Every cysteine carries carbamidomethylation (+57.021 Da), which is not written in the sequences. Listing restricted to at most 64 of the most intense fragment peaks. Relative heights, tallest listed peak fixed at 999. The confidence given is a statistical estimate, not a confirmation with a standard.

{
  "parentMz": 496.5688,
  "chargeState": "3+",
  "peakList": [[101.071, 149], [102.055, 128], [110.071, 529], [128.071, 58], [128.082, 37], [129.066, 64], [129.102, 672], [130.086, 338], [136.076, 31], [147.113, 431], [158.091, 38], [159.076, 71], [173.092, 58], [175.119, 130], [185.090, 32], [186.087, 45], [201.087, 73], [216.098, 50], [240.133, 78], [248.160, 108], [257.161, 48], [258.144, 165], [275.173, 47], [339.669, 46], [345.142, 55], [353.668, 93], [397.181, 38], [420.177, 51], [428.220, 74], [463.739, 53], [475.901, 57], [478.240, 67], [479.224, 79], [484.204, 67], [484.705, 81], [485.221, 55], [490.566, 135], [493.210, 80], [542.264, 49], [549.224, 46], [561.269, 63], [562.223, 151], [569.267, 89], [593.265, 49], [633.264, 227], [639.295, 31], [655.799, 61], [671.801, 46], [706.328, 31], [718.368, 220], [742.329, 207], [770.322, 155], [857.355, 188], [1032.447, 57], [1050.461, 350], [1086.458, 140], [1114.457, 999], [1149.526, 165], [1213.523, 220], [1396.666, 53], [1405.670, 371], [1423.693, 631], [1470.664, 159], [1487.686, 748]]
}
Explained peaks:
y1 147.113
y2 275.173
y6 718.368
y7++ 428.220
y8++ 463.739
b4 562.223
b5 633.264
b6 770.322
b7 857.355
b8++ 493.210
b9 1114.457
b10 1213.523
y1-H2O 129.102
y1-NH3 130.086
y2-H2O 257.161
y2-NH3 258.144
b5-CH4SO 569.267
b6-CH4SO 706.328
b7-H2O++ 420.177
b8-H2O++ 484.204
b9-CH4SO 1050.461
b9-NH3++ 549.224
b10-CH4SO 1149.526
a6 742.329
a9 1086.458
precursor-H2O+++ 490.566
precursor 1487.686
int EA-CO 173.092
int EA 201.087
int SQ 216.098
int SQE 345.142
imm(Q) 101.071
imm(E) 102.055
imm(H) 110.071
b8-H2O++ isotope 484.705
Proposed sequence: RM[Oxidation]EEAHSQEVQK
Conf.: 99%
Modified residues: oxidation on M2; Chemical formula: C59H98N20O23S; Calculated monoisotopic mass: 1486.6834 Da; Neutral mass: 1486.685 Da; Residues whose order the peaks leave open: R1-E4

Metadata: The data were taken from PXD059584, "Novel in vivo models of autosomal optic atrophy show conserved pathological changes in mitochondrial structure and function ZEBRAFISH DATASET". Sample from Danio rerio. 25 larval heads lysed in LYSE buffer with beads and sonication; iST kit (PreOmics) digestion; C18 nano-LC (Ultimate 3000 RSLCnano) on Q Exactive, HCD; MaxQuant label-free quantification. Recorded for this sample: material: larval heads. Digestion of the proteins employed trypsin. Instrument: Q Exactive. Processing: isotope clusters collapsed and converted to charge 1; other peaks left as measured.